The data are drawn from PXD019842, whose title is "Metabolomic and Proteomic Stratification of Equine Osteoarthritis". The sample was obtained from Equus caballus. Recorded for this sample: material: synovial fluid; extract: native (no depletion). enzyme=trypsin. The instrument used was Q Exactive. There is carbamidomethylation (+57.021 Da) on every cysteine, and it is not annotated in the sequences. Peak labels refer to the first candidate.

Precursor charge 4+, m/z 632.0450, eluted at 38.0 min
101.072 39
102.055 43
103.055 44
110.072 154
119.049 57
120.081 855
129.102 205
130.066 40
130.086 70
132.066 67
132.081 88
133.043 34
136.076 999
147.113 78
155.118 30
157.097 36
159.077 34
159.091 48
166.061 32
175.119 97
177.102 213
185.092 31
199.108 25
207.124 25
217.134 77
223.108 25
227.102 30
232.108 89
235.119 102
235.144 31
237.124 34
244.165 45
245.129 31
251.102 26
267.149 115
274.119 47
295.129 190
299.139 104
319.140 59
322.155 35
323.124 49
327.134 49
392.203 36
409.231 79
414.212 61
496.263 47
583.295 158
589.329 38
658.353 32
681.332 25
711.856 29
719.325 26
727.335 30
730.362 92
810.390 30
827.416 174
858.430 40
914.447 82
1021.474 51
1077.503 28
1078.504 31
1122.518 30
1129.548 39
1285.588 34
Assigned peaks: 175.12 y1, 409.23 y3, 496.26 y4, 583.30 y5, 730.36 y6, 827.42 y7, 414.21 y7 2+, 914.45 y8, 1077.50 y9, 681.33 b5, 1021.47 b8, 1122.52 b9, 1285.59 b10, 392.20 y3-NH3, 810.39 y7-NH3, 267.15 a2, 157.10 int SP-CO, 185.09 int SP, 199.11 int EP-CO, 207.12 int PH-CO, 217.13 int PF-CO, 223.11 int YS-CO, 227.10 int EP, 235.12 int PH, 245.13 int PF, 251.10 int YS, 299.14 int YY-CO, 327.13 int YY, 101.07 imm. Q, 102.06 imm. E, 110.07 imm. H, 120.08 imm. F, 136.08 imm. Y, 1078.50 y9 M+1
Assignment: FFTREPQDTYYYSPFSSPHR (very strong, 99%)
Chemical formula: C118H157N29O34; Source protein: Clusterin (CLU, Q29482); Residues: 194-213; Species: Equus caballus; Observed mass: 2524.151 Da; Residues the ladder does not order: F1-E5, P6-D8, P18-H19